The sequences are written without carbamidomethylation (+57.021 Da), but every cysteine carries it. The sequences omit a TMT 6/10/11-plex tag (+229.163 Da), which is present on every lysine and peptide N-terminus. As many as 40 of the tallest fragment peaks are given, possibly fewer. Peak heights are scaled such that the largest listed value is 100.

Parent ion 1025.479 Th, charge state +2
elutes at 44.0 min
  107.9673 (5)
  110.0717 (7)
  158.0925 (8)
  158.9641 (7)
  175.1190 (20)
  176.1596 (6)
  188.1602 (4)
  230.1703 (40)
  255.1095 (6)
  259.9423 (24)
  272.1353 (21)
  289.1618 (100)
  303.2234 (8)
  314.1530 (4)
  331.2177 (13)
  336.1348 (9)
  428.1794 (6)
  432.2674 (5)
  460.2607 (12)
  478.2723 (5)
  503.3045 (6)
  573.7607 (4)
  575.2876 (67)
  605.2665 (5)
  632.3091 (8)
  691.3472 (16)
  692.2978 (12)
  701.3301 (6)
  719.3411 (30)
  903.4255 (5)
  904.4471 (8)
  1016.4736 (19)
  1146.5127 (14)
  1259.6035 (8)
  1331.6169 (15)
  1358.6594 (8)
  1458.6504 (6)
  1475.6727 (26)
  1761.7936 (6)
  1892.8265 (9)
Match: TEDGSPSNELVSGGSDNR
ID confidence: firm, 99%
PTMs: only the fixed ones; Formula: C78[13C]4H133N24[15N]O36; Theoretical neutral mass: 2048.9450 Da; Bonds covered: 12 of 17; Observed mass: 2048.943 Da; Order not fixed by the main ion series: P6-S7, N8-E9, G13-D16
Peak identities: y1-NH3 (158.0925) | y1 (175.1190) | tag ion (230.1703) | y2-NH3 (272.1353) | y2 (289.1618) | a1 (303.2234) | b1 (331.2177) | internal-PSNE (428.1794) | a2 (432.2674) | b2 (460.2607) | b3 (575.2876) | y6 (605.2665) | b4 (632.3091) | a5 (691.3472) | y7 (692.2978) | b5-H2O (701.3301) | b5 (719.3411) | b7 (903.4255) | y9 (904.4471) | precursor-H2O++ (1016.4736) | b9 (1146.5127) | b10 (1259.6035) | y13 (1331.6169) | b11 (1358.6594) | y15-NH3 (1458.6504) | y15 (1475.6727) | b16 (1761.7936)

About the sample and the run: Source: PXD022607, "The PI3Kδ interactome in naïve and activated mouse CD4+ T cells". The sample material stems from Mus musculus. Proteins were proteolysed with trypsin. Instrument and fragmentation method: Q Exactive Plus, HCD.